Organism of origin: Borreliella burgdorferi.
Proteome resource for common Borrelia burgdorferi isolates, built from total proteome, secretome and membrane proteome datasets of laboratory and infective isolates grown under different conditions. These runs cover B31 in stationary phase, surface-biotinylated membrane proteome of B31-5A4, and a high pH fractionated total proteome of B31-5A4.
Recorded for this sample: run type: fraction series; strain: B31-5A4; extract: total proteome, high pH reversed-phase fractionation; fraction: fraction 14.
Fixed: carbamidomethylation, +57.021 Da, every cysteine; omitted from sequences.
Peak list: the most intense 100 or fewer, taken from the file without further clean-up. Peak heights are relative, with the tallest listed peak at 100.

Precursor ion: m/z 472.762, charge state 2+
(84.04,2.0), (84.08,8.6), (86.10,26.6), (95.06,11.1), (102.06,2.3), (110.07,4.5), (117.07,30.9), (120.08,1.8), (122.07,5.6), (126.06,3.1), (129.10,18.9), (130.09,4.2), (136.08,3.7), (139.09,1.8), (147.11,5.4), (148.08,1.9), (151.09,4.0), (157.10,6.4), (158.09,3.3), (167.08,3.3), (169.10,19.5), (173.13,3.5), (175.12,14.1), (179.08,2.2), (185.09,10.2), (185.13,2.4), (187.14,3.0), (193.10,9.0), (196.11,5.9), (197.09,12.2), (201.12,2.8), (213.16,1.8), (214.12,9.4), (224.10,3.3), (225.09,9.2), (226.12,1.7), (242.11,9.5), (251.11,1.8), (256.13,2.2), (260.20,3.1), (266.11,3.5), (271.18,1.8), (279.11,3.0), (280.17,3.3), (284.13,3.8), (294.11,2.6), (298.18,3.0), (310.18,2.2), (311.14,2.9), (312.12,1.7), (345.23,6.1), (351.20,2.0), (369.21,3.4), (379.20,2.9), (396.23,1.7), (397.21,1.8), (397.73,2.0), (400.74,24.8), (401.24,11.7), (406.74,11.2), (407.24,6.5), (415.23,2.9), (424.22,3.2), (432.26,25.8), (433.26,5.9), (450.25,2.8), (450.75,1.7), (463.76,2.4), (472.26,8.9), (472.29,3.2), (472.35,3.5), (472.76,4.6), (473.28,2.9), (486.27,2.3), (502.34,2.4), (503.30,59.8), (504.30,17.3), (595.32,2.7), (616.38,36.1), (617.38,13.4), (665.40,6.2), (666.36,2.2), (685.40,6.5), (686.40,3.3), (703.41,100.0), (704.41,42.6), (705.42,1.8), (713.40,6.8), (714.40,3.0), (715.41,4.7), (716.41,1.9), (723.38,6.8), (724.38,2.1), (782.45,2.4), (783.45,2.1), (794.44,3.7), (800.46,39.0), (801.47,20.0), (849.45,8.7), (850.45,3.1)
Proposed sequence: [Acetyl]-PSSKASGIR
Estimated probability: 0.99
Modifications: acetylation on the N-terminus
Calculated monoisotopic mass: 943.5087 Da
Bonds covered: 4 of 8
Observed mass: 943.509 Da
Interpreted peaks:
- y1, 175.12
- y3, 345.23
- y4, 432.26
- y5, 503.30
- y1-NH3, 158.09
- y2-NH3, 271.18
- y4-NH3, 415.23
- y5-NH3, 486.27
- y7-NH3++, 351.20
- b4-H2O, 424.22
- p-H2O++, 463.76
- p++, 472.76
- imm(K-NH3), 84.08
- imm(L/I), 86.10
- y4 isotope, 433.26
- y5 isotope, 504.30